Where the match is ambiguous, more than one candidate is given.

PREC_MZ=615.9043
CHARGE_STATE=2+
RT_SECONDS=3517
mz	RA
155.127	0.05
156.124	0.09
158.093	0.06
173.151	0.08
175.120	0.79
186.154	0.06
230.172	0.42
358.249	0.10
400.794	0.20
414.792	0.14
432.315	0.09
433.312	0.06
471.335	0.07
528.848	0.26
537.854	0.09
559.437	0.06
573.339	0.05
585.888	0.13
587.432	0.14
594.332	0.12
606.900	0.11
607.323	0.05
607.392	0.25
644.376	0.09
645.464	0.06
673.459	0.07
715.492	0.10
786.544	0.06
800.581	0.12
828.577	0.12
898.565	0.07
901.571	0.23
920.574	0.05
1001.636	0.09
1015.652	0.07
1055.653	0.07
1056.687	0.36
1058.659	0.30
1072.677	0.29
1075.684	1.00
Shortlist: {"(+229.16)-K(+229.16)AGIIDR": "secure"}
Modifications: a TMT 6/10/11-plex tag on the N-terminus and a TMT 6/10/11-plex tag on K1 | Matched intensity: 48% | Backbone bonds with an ion: 6 of 6 | Protein: Ferredoxin (Dhaf_2795, B8FXA0) | Position in protein: 460-466 | Measured neutral mass: 1229.794 Da
Fragment matches:
158.093 y1-NH3+
175.120 y1+
230.172 tag ion
414.792 b4++
471.335 b5++
528.848 b6++
559.437 a1+
573.339 y5+
587.432 b1+
606.900 p-H2O++
607.392 p-NH3++
644.376 y6+
715.492 b3+
800.581 a4+
828.577 b4+
1056.687 b6+

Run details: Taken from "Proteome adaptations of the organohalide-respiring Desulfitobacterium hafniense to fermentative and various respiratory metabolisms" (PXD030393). The specimen is from Desulfitobacterium hafniense DCB-2. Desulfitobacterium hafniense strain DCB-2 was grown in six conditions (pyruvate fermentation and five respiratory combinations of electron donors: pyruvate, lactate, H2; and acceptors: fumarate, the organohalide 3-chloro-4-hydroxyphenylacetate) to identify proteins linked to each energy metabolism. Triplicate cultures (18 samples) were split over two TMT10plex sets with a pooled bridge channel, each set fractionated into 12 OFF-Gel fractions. Proteins were subjected to digestion with trypsin. The measurements used Orbitrap Fusion Lumos as the mass spectrometer and HCD for fragmentation.